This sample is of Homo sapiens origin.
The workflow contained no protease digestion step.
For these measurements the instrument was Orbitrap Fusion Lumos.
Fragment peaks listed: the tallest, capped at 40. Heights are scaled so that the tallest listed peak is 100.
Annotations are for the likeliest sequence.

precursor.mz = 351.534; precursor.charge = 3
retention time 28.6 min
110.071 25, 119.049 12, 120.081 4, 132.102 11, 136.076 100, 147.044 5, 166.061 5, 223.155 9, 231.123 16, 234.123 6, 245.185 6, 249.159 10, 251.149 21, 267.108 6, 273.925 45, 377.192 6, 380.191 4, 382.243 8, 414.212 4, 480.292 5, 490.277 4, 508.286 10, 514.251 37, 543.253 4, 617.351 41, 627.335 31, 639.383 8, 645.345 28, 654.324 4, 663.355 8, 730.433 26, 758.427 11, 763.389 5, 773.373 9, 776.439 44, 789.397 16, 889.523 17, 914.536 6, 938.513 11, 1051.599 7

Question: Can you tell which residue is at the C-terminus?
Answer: L/I (leucine or isoleucine).

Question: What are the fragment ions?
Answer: 132.10 -> y(1); 245.19 -> y(2); 382.24 -> y(3); 639.38 -> y(5); 776.44 -> y(6); 889.52 -> y(7); 414.21 -> b(3); 543.25 -> b(4); 758.43 -> y(6)-H2O; 654.32 -> b(5)-NH3; 249.16 -> a(2); 380.19 -> int. LHE; 508.29 -> int. LHEK; 110.07 -> immonium H; 136.08 -> immonium Y

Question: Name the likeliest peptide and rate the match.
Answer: YLHEKHIL
How sure: almost certain

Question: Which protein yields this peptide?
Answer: Serine/threonine-protein kinase Nek4 (NEK4, P51957), residues 121 to 128.

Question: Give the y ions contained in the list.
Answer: y1, y2, y3, y5, y6 and y7.

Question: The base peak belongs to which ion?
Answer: The annotation at m/z 136.076 is immonium Y, which stands for the immonium ion of tyrosine.